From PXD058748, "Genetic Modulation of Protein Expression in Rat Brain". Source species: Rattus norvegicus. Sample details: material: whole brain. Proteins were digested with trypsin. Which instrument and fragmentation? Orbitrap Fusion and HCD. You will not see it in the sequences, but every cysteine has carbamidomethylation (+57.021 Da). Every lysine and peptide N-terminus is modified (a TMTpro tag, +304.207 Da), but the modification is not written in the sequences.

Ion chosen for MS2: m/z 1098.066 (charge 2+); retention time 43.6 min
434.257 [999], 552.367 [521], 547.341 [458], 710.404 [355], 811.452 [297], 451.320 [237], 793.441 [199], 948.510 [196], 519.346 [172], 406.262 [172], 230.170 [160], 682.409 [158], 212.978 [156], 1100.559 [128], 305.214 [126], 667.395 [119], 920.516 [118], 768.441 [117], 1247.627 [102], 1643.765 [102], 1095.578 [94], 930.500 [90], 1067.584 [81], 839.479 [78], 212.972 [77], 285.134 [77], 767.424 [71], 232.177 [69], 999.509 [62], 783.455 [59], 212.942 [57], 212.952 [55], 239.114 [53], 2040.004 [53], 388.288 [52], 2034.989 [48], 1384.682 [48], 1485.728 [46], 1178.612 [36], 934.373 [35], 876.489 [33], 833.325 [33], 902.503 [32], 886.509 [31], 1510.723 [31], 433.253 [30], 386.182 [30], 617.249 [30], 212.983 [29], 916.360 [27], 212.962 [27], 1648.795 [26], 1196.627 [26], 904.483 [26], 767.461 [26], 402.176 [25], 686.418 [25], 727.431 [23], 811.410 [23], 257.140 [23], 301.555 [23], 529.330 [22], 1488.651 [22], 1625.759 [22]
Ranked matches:
* EIYTHFTCATDTK [99%]
Chemical formula: C85[13C]14H153N19[15N]4O30S | Calculated monoisotopic mass: 2194.1226 Da | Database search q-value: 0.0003 | Observed mass: 2194.117 Da | Order not fixed by the main ion series: none
Fragment annotation: b1 434.257, y2 552.367, b2 547.341, b3 710.404, b4 811.452, y1 451.320, b4-H2O 793.441, b5 948.510, a2 519.346, a1 406.262, a3 682.409, y7 1100.559, cleaved tag 305.214, y3 667.395, a5 920.516, y4 768.441, y8 1247.627, b11 1643.765, b6 1095.578, b5-H2O 930.500, a6 1067.584, y5 839.479, int HF 285.134, y6 999.509, a4 783.455, int TH 239.114, y9 1384.682, y10 1485.728, b7-H2O 1178.612, b10-H2O 1510.723, int THF 386.182, y11 1648.795, b7 1196.627, int YTH 402.176, int HF-CO 257.140, b2-H2O 529.330, b11-H2O 1625.759